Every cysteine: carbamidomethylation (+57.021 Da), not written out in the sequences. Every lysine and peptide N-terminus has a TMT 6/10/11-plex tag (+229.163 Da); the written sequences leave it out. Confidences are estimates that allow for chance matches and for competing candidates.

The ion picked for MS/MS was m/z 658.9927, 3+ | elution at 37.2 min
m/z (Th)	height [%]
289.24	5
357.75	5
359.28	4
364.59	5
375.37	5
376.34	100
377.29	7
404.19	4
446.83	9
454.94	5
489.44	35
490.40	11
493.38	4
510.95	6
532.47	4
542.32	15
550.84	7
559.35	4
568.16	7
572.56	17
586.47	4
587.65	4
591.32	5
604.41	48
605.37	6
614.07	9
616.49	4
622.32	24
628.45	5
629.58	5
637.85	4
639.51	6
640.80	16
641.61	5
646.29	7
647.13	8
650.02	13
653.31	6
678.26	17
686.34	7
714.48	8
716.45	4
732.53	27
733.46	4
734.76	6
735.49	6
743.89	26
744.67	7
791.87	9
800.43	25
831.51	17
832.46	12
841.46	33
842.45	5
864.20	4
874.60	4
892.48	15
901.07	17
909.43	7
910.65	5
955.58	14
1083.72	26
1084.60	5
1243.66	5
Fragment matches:
mz,ion
376.34,y1
489.44,y2
604.41,y3
732.53,y4
892.48,y5
446.83,y5^2
510.95,y6^2
591.32,b3
678.26,b4
841.46,b5
955.58,b6
542.32,b7^2
1243.66,b8
622.32,b8^2
686.34,b9^2
800.43,b11^2
359.28,y1-NH3
586.47,y3-H2O
714.48,y4-H2O
874.60,y5-H2O
377.29,y1 isotope
605.37,y3 isotope
733.46,y4 isotope
842.45,b5 isotope
Peptide candidates:
* METSYNQCQDLK, very strong, 99%
Molecular formula: C77[13C]8H137N19[15N]2O28S2; Precursor mass error: -1.5 ppm; Share of listed intensity explained: 57%; Bonds covered: 9 of 11; Residues whose order the peaks leave open: M1-T3

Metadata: Sampled organism(s): Mus musculus. Recorded for this sample: strain: Diversity Outbred; material: heart; mixed in run: 10 mice of ages 6, 12 and 18 months, both sexes. Protease used: trypsin. Acquired on Orbitrap Fusion with CID. Fragment m/z values are accurate only to about 0.5.